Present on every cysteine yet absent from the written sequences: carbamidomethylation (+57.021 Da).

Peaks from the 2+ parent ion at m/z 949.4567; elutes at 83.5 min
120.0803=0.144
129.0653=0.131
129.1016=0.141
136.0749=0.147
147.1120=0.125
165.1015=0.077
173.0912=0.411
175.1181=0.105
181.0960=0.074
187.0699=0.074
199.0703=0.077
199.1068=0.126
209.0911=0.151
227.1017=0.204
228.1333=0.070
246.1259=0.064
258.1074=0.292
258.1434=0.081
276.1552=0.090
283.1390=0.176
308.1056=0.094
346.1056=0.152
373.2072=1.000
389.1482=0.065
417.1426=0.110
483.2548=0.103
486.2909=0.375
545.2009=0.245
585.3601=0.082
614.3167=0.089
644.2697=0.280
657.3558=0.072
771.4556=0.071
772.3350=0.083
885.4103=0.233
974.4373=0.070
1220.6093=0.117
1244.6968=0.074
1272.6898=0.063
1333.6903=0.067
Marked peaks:
147.11,y(1)
276.16,y(2)
373.21,y(3)
486.29,y(4)
585.36,y(5)
771.46,y(7)
1220.61,y(11)
1333.69,y(12)
885.41,y(15)^2+
129.07,b(2)
258.11,b(3)
129.10,y(1)-H2O
258.14,y(2)-H2O
187.07,int. GE
199.11,int. PE-CO
209.09,int. PE-H2O
227.10,int. PE
308.11,int. FC
389.15,int. CLD
120.08,imm(F)
136.07,imm(Y)
Peptide: AGEFCLDNGYSVVLPEK - confident, 99%
Modified residues: only the fixed ones
Chemical formula: C84H128N20O28S
Intensity explained: 61%
Bonds covered: 10 of 16
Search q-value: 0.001
Measured neutral mass: 1896.899 Da
Termini: one end was not made by the enzyme
Residues whose order the peaks leave open: A1-G2, F4-C5, D7-Y10, S11-V12

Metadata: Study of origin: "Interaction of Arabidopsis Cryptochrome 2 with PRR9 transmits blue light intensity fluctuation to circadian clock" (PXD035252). The sample under study is from Arabidopsis thaliana. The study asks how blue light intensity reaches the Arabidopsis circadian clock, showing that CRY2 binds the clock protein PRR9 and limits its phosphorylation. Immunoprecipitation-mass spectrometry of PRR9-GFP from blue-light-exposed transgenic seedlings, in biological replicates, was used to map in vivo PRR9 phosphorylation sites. Sample details: genotype: PRR9:PRR9-GFP transgenic; material: seedlings; treatment: blue light 40 µmol m-2 s-1; time: 5 h blue light from ZT0 (ZT5); medium: MS medium with 3% sucrose; extract: GFP-Trap immunoprecipitation of PRR9-GFP, on-bead trypsin digest. Digested with trypsin. Tandem mass spectra were obtained on Orbitrap Fusion Lumos by means of HCD fragmentation.